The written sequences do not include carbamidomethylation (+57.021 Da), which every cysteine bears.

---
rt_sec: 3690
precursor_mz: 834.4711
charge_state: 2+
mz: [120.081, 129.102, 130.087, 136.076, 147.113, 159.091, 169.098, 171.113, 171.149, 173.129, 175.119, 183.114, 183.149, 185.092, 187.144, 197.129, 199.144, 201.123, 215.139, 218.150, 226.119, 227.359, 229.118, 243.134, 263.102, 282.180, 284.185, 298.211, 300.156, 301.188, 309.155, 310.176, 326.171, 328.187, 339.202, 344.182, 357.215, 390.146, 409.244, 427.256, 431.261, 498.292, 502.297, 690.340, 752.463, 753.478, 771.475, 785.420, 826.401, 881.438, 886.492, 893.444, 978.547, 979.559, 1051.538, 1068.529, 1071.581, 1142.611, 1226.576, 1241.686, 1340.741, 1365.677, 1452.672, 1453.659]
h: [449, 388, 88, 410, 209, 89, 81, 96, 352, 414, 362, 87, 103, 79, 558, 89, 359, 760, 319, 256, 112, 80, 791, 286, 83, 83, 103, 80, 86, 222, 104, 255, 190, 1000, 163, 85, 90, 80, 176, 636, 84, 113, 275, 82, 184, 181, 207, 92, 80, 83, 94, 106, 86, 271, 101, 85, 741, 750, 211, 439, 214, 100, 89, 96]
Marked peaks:
- y1, 147.113
- y2, 218.150
- y4, 431.261
- y5, 502.297
- y8, 771.475
- y9, 886.492
- y11, 1071.581
- y12, 1142.611
- y13, 1241.686
- y14, 1340.741
- b2, 229.118
- b3, 328.187
- b4, 427.256
- y1-H2O, 129.102
- y1-NH3, 130.087
- b3-H2O, 310.176
- b4-H2O, 409.244
- a2, 201.123
- internal-VA, 171.113
- internal-VV-CO, 171.149
- internal-VV, 199.144
- internal-VVV, 298.211
Suggested sequence: EVVVVAGQDGLVANVAK (prob. 0.99)
Error: +1.4 ppm; Share of listed intensity explained: 55%; Cleavages seen: 11 of 16

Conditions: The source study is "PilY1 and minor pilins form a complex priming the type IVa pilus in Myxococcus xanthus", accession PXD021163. The origin of the sample is Myxococcus xanthus DK 1622. Conditions of this sample: strain: DK1622 derivative. enzyme=trypsin. Instrument: Q Exactive.